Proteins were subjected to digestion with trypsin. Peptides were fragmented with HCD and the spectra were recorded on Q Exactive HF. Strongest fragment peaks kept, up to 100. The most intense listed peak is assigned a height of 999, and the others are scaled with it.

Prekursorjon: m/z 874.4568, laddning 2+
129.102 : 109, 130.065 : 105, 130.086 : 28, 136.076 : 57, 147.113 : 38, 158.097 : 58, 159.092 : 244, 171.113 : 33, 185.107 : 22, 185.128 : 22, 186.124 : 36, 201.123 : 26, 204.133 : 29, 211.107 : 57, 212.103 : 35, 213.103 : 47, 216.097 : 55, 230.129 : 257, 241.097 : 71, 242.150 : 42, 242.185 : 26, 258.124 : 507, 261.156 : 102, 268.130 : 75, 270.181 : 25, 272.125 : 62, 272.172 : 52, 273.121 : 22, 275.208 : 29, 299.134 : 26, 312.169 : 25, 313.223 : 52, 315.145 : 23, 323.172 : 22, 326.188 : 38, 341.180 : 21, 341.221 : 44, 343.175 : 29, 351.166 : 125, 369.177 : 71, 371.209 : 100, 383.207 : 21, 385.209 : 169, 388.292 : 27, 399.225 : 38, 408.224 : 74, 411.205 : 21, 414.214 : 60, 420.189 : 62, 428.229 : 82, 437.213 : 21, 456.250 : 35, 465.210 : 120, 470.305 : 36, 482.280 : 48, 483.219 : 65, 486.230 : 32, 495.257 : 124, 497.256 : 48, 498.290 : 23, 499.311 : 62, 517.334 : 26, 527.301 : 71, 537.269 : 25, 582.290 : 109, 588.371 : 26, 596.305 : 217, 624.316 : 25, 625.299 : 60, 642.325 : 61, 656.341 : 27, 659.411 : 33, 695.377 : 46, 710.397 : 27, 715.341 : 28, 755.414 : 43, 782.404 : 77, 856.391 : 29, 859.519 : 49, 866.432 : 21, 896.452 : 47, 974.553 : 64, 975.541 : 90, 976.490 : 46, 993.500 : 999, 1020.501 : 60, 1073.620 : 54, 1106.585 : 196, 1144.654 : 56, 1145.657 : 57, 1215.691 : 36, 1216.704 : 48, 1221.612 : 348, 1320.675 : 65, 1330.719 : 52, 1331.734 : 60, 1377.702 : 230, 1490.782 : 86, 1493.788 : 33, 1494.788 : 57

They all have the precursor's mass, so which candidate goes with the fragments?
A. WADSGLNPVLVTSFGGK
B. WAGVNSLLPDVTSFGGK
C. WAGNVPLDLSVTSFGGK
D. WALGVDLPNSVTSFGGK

D (WALGVDLPNSVTSFGGK).

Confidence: 99%
Fragment annotation:
129.102  y1-H2O
130.086  y1-NH3
147.113  y1
159.092  imm W
171.113  int. LG
185.128  int. AL
186.124  y2-H2O
201.123  int. VT
204.133  y2
212.103  int. PN
230.129  a2
242.150  int. ALG
258.124  b2
261.156  y3
270.181  int. LGV
272.125  int. GVD
299.134  int. PNS
341.221  int. ALGV
371.209  b3
385.209  int. LGVD
408.224  y4
428.229  b4
495.257  y5
497.256  y10++
527.301  b5
596.305  y6
624.316  b6-H2O
642.325  b6
695.377  y7
755.414  b7
782.404  y8
896.452  y9
993.500  y10
1106.585  y11
1221.612  y12
1320.675  y13
1377.702  y14
1490.782  y15